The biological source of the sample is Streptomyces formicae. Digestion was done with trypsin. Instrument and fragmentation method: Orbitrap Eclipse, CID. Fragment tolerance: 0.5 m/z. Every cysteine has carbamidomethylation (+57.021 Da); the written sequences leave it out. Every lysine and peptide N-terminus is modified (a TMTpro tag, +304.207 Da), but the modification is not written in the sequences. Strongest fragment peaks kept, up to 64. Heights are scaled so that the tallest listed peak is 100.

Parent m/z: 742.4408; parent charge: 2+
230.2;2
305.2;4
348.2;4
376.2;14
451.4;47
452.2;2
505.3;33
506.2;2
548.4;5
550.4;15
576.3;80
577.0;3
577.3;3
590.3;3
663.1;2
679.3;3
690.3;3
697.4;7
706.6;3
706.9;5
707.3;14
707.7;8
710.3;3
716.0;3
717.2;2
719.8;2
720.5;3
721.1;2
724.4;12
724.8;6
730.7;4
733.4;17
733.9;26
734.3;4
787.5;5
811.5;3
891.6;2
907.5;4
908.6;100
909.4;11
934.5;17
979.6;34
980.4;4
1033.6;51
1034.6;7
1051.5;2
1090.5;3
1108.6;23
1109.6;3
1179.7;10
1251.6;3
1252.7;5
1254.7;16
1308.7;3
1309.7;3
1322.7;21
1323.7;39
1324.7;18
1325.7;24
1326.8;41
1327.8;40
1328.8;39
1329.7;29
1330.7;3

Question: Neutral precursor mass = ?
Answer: The calculation (m/z − 1.00728) × 2 returns 1482.867 Da.

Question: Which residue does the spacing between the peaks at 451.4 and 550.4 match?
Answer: The gap is 99.0, which matches valine (V), residue mass 99.1.

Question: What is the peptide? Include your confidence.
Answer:
#1 AEAPNFVK (prob. 0.99)

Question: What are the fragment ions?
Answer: 348.2 (a1) | 376.2 (b1) | 451.4 (y1) | 452.2 (y1 M+1) | 505.3 (b2) | 506.2 (b2 M+1) | 548.4 (a3) | 550.4 (y2) | 576.3 (b3) | 679.3 (y3-H2O) | 697.4 (y3) | 733.4 (parent-H2O++) | 787.5 (b5) | 811.5 (y4) | 891.6 (y5-NH3) | 908.6 (y5) | 909.4 (y5 M+1) | 934.5 (b6) | 979.6 (y6) | 980.4 (y6 M+1) | 1033.6 (b7) | 1034.6 (b7 M+1) | 1090.5 (y7-H2O) | 1108.6 (y7) | 1109.6 (y7 M+1)

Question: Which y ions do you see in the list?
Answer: y1, y2, y3, y4, y5, y6 and y7.

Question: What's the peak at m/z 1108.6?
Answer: The peak at m/z 1108.6 is y7: the last 7 residues (EAPNFVK), charge 1+.

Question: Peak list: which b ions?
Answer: b1, b2, b3, b5, b6 and b7.